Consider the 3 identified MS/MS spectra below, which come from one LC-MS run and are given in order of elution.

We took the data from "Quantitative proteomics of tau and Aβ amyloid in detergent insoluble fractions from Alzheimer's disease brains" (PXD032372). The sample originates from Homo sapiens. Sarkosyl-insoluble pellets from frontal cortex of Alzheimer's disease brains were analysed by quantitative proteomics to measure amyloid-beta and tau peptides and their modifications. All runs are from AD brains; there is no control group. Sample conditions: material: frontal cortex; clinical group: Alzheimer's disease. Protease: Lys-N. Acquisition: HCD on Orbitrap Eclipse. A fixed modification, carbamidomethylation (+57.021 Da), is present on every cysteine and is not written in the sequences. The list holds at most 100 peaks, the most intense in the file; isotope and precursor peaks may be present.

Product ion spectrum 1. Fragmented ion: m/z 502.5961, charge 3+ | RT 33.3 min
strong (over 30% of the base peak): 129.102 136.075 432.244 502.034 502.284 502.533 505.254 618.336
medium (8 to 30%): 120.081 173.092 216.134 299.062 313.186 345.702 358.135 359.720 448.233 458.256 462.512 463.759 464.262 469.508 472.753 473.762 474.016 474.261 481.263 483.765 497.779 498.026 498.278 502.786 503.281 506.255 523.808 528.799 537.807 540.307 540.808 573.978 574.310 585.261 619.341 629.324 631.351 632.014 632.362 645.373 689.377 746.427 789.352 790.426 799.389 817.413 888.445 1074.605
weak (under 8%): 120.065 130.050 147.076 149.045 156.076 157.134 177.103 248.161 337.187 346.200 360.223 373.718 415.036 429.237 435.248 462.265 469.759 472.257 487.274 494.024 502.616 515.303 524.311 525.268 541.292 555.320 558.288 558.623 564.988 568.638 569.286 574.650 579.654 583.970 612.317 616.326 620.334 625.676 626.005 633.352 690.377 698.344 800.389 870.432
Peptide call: KAVENSSTAIGIRC (prob. 0.90)
Mods: only the fixed ones; Monoisotopic mass: 1504.7668 Da; Explained intensity: 21%; Protein's organism: Homo sapiens; Precursor neutral mass: 1504.766 Da
Marked peaks: 505.25 y4; 618.34 y5; 689.38 y6; 506.26 y4 M+1; 888.45 b9; 619.34 y5 M+1; 799.39 b8-H2O; 790.43 y7; 448.23 y3; 817.41 b8; 629.32 b6; 800.39 b8-H2O M+1; 690.38 y6 M+1; 698.34 b7-H2O; 870.43 b9-H2O; 525.27 b5-NH3

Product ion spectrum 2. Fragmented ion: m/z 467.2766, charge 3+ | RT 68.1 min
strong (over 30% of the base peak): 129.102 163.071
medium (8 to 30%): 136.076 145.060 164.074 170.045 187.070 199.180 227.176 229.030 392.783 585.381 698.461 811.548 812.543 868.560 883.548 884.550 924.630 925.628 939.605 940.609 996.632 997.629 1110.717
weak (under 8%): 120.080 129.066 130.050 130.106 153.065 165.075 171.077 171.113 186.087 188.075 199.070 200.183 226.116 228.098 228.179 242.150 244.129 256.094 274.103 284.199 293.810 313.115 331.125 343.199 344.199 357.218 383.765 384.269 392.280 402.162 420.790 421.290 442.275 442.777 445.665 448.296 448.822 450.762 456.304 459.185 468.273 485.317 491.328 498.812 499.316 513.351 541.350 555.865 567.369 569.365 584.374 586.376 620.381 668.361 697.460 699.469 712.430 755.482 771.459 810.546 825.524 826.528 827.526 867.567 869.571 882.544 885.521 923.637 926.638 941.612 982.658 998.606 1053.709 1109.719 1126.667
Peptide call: KDVKLLLLGAGESG (prob. 0.99)
Mods: none; Monoisotopic mass: 1398.8082 Da; Explained intensity: 26%; Protein's organism: Homo sapiens; Precursor neutral mass: 1398.808 Da
Marked peaks: 163.07 y2; 145.06 y2-H2O; 164.07 y2 M+1; 343.20 b3; 584.37 b5; 810.55 b7; 244.13 b2; 274.10 y3-H2O; 331.13 y4-H2O; 242.15 LGA internal; 697.46 b6; 459.19 y6-H2O; 226.12 b2-H2O; 402.16 y5-H2O; 923.64 b8; 284.20 LLG internal; 186.09 GAG internal

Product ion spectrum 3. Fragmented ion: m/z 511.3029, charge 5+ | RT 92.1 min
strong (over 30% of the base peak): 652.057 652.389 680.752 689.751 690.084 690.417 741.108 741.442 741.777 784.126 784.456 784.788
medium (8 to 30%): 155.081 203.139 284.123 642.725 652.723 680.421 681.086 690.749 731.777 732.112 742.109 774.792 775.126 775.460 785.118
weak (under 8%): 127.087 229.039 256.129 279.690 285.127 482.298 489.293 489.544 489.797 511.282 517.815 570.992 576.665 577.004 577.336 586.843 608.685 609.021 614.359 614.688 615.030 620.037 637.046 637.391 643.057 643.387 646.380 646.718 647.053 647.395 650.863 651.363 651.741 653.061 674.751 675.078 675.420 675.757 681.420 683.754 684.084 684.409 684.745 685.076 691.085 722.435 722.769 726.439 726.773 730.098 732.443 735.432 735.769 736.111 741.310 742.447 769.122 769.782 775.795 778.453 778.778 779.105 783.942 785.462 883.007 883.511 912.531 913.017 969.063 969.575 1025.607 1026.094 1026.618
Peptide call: KRSTITSREIQTAVRLLLPGELA (prob. 0.90)
Mods: none; Monoisotopic mass: 2551.4810 Da; Explained intensity: 70%; Precursor neutral mass: 2551.478 Da
Marked peaks: 741.44 b20 3+ M+1; 690.08 b18 3+ M+1; 689.75 b18 3+; 741.11 b20 3+; 741.78 b20 3+ M+2; 784.46 b21 3+ M+1; 690.42 b18 3+ M+2; 784.13 b21 3+; 652.06 b17 3+; 652.39 b17 3+ M+1; 784.79 b21 3+ M+2; 690.75 b18 3+ M+3; 742.11 b20 3+ M+3; 284.12 PGE internal; 652.72 b17 3+ M+2; 785.12 b21 3+ M+3; 155.08 PG internal; 203.14 y2; 614.36 b16 3+; 969.06 b17-NH3 2+; 577.00 b15 3+ M+1; 614.69 b16 3+ M+1; 653.06 b17 3+ M+3; 576.67 b15 3+; 912.53 b8-H2O; 1025.61 b18-NH3 2+; 127.09 PG-CO internal; 285.13 PGE internal M+1; 577.34 b15 3+ M+2; 586.84 b10 2+; 482.30 y9-H2O 2+